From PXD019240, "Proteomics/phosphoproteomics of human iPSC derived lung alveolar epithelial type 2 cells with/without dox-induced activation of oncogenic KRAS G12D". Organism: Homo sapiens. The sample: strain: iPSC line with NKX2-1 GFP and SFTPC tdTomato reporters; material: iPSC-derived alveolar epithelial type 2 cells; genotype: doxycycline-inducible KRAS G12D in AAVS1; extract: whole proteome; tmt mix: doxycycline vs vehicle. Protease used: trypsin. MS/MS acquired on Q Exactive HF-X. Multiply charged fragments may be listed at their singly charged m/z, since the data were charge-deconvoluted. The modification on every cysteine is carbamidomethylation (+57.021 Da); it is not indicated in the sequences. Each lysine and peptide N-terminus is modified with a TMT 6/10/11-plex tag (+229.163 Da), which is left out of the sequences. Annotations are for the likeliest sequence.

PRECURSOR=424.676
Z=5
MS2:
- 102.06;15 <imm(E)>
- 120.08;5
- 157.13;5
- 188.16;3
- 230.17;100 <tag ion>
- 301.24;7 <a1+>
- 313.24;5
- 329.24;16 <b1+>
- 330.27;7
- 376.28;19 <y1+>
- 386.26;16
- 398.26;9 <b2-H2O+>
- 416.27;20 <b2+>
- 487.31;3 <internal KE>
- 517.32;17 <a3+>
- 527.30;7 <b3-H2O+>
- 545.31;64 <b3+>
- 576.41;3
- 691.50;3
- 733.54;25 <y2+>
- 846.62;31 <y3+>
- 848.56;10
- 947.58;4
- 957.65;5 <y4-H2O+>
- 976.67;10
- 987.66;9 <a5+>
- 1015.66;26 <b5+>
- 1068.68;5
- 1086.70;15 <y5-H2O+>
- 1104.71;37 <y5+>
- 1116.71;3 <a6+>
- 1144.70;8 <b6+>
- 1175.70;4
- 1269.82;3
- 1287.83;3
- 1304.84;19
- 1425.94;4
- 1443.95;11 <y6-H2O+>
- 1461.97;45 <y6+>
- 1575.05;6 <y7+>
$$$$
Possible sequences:
- VSELKEELKK (99%)
PTMs: only the fixed ones; Calculated mass: 2118.3435 Da; Matched intensity: 82%; Bonds covered: 9 of 9; Protein: Heterogeneous nuclear ribonucleoprotein U (HNRNPU, Q00839); Observed mass: 2118.344 Da; Order taken from the database: none